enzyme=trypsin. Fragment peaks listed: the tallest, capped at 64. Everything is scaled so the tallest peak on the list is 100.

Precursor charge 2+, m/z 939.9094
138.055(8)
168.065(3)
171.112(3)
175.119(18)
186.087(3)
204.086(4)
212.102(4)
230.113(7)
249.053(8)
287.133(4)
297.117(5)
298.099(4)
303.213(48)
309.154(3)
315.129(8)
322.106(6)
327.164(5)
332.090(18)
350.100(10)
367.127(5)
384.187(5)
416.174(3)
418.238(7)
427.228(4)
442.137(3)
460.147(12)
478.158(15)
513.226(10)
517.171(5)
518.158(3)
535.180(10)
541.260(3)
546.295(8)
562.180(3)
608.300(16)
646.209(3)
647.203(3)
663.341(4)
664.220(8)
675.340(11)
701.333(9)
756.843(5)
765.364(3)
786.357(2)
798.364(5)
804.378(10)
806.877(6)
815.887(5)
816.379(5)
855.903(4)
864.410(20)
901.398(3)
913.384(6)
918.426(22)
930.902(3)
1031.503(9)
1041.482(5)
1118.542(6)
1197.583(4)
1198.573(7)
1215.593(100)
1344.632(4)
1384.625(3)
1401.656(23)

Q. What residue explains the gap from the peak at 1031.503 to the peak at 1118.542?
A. They sit 87.039 apart, and that matches serine (S) (residue mass 87.032).

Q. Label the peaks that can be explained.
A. {"y1 +R": 175.119, "y2 +K": 303.213, "y3 +D": 418.238, "y4 +Q": 546.295, "y5 +E": 675.340, "y6 +E": 804.378, "y7 +N": 918.426, "y8 +L": 1031.503, "y9 +S": 1118.542, "y10 +P": 1215.593, "y10 2+": 608.300, "y11 +E": 1344.632, "y12 +G": 1401.656, "y12 2+": 701.333, "y13 2+ +Q": 765.364, "y14 2+ +T": 815.887, "y15 2+ +P": 864.410, "b2 +C(triox)P": 249.053, "b3 +T": 350.100, "b4 +Q": 478.158, "b5 +G": 535.180, "b6 +E": 664.220, "y7-NH3": 901.398, "y10-H2O": 1197.583, "y10-NH3": 1198.573, "y12-NH3": 1384.625, "y13-NH3 2+": 756.843, "y14-H2O 2+": 806.877, "y15-NH3 2+": 855.903, "b3-H2O": 332.090, "b4-H2O": 460.147, "b5-H2O": 517.171, "b5-NH3": 518.158, "b6-H2O": 646.209, "a3": 322.106, "parent-H2O 2+": 930.902, "QG internal": 186.087, "TQ-H2O internal": 212.102, "TQ internal": 230.113, "TQG internal": 287.133, "QGE-H2O internal": 297.117, "PTQ-H2O internal": 309.154, "QGE internal": 315.129, "PTQ internal": 327.164, "PTQG internal": 384.187, "TQGE internal": 416.174, "PTQGE internal": 513.226, "PSLNE internal": 541.260}

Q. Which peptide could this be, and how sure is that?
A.
  C(triox)PTQGEPSLNEEQDKR, 0.90

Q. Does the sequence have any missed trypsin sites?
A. 1 missed: after K15.